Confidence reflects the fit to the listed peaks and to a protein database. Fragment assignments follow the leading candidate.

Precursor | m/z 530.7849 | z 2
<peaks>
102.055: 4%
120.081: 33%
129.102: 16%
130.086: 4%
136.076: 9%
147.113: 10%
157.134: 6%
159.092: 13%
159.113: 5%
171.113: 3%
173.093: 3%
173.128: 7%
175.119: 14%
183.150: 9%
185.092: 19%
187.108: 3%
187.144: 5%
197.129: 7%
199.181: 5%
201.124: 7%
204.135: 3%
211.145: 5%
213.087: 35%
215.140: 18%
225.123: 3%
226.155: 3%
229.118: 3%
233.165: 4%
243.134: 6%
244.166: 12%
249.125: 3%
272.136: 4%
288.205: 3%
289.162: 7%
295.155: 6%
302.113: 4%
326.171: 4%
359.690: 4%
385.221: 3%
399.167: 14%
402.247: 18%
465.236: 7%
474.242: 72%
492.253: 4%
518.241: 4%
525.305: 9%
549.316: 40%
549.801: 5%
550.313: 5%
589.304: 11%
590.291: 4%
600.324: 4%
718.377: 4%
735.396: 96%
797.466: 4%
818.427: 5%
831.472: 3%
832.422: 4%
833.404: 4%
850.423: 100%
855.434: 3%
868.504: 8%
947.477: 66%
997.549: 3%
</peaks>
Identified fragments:
m/z 175.119: y1
m/z 289.162: y2
m/z 402.247: y3
m/z 549.316: y4
m/z 735.396: y5
m/z 850.423: y6
m/z 947.477: y7
m/z 474.242: y7++
m/z 211.145: b2
m/z 326.171: b3
m/z 272.136: y2-NH3
m/z 385.221: y3-NH3
m/z 359.690: y5-NH3++
m/z 833.404: y6-NH3
m/z 465.236: y7-H2O++
m/z 183.150: a2
m/z 185.092: int PD-CO
m/z 213.087: int PD
m/z 302.113: int DW
m/z 399.167: int PDW
m/z 120.081: immonium F
m/z 159.092: immonium W
Matches: {"IPDWFLNR": 0.99}
Formula: C51H73N13O12 | Calculated mass: 1059.5502 Da | Precursor error: +4.8 ppm | Bond coverage: 7 of 7 | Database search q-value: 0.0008 | Precursor neutral mass: 1059.555 Da

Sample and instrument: Sample details: organism: Colpophyllia natans; material: coral nubbin (tissue with skeleton). Digest: trypsin. Instrument | Orbitrap Fusion Lumos.